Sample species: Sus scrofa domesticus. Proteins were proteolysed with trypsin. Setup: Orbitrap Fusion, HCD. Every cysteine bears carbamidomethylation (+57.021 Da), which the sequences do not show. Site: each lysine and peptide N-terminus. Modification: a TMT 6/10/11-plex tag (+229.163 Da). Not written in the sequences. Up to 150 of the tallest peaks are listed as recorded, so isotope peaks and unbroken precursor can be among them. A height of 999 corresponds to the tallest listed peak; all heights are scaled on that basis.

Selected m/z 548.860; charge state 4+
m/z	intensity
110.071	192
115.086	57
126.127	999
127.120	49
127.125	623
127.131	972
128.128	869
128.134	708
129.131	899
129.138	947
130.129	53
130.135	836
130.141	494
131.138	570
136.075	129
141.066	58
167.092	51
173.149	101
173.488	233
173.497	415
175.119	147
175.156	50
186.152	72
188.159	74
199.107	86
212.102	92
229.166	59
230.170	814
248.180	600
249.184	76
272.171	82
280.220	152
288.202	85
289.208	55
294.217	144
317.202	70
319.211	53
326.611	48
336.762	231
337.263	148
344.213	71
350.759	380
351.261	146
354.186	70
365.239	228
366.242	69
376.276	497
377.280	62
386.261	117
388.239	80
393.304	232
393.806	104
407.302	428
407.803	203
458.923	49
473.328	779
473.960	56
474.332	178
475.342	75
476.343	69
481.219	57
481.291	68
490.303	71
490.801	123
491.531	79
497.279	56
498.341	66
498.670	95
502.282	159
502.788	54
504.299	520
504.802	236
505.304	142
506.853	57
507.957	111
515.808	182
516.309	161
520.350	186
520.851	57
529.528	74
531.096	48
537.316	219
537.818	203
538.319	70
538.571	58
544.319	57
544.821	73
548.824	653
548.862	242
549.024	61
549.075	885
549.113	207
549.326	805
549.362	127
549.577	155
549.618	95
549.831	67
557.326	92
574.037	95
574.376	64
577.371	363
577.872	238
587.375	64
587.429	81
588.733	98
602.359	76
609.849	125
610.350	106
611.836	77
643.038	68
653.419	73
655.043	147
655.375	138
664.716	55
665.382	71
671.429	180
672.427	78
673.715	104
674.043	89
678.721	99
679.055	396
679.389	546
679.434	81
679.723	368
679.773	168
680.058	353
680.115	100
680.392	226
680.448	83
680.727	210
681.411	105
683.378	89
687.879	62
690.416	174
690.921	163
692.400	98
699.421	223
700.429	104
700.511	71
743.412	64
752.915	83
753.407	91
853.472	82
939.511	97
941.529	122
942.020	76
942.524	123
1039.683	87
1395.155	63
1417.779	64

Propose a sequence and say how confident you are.
1. KLLPEPKPEPK, probability 99%

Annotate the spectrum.
376.276 y1 | 473.328 y2 | 699.421 y4 | 577.371 y6^2 | 690.416 y8^2 | 587.429 b1 | 294.217 b1^2 | 700.511 b2 | 350.759 b2^2 | 407.302 b3^2 | 1039.683 b5 | 520.350 b5^2 | 498.670 b7^3 | 574.037 b9^3 | 681.411 y4-H2O | 548.862 parent^4 | 230.170 whole tag | 126.127 tag reporter | 127.120 tag reporter | 127.125 tag reporter | 127.131 tag reporter | 128.128 tag reporter | 128.134 tag reporter | 129.131 tag reporter | 129.138 tag reporter | 130.129 tag reporter | 130.135 tag reporter | 130.141 tag reporter | 131.138 tag reporter | 351.261 b2^2+i | 377.280 y1+i | 407.803 b3^2+i | 474.332 y2+i | 520.851 b5^2+i | 549.113 parent^4+i | 549.362 parent^4+2i | 549.618 parent^4+3i | 574.376 b9^3+i | 577.872 y6^2+i | 690.921 y8^2+i | 700.429 y4+i

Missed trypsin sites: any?
missed=1; after K1.